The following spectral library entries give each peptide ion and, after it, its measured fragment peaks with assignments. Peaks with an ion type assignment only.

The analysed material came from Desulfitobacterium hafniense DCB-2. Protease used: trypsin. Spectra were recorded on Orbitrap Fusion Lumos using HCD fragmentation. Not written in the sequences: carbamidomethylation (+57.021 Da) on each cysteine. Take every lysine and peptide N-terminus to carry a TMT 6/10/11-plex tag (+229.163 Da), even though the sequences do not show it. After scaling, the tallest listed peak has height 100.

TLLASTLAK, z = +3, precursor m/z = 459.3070
157.135(2) = LA-28 internal
185.130(1) = LA internal
187.146(8) = TL-28 internal
215.141(1) = TL internal
230.173(33) = intact tag
303.226(3) = a1
331.222(17) = b1
358.269(2) = y1-18
376.280(40) = y1
416.312(6) = a2
426.296(3) = b2-18
444.307(57) = b2
447.318(100) = y2
529.398(7) = a3
557.393(64) = b3
560.404(20) = y3
600.435(3) = a4
628.431(35) = b4
661.453(4) = y4
687.468(3) = a5
697.453(27) = b5-18
715.464(15) = b5
748.486(2) = y5
788.517(3) = a6
798.502(16) = b6-18
816.513(5) = b6
Estimated confidence: almost certain

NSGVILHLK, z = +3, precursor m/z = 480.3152
110.072(47) = Imm-H
223.158(12) = LH-28 internal
230.173(26) = intact tag
251.153(13) = LH internal
313.717(15) = y3(2+)
316.222(1) = a1
344.217(6) = b1
359.253(2) = y1-17
364.238(2) = ILH internal
370.259(1) = y4(2+)
376.280(55) = y1
403.255(2) = a2
413.239(1) = b2-18
431.250(9) = b2
460.277(3) = a3
470.262(2) = b3-18
488.272(54) = b3
489.365(68) = y2
559.347(43) = a4
570.315(1) = b4-17
587.341(100) = b4
626.426(26) = y3
672.432(10) = a5
700.427(54) = b5
739.510(7) = y4
785.517(3) = a6
813.512(19) = b6
852.596(1) = y5
Estimated confidence: almost certain

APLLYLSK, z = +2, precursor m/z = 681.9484
136.077(3) = Imm-Y
183.151(19) = PL-28 internal
199.182(1) = LL-28 internal
211.146(25) = PL internal
227.178(1) = LL internal
230.172(100) = intact tag
249.162(4) = LY-28 internal
273.215(47) = a1
277.157(4) = LY internal
301.210(62) = b1
324.231(20) = PLL internal
376.280(19) = y1
390.243(2) = LLY internal
398.264(9) = b2
445.303(1) = y2-18
463.313(40) = y2
483.355(12) = a3
487.296(10) = PLLY internal
511.350(26) = b3
531.847(1) = y7(2+)
558.387(1) = y3-18
576.398(34) = y3
596.440(10) = a4
600.382(3) = PLLYL internal
624.435(29) = b4
672.943(1) = parent-18(2+)
687.415(1) = PLLYLS internal
739.463(47) = y4
759.505(7) = a5
787.500(25) = b5
852.548(27) = y5
872.590(2) = a6
900.585(12) = b6
965.634(10) = y6
987.618(4) = b7
1044.677(3) = y7-18
1062.688(64) = y7
Estimated confidence: almost certain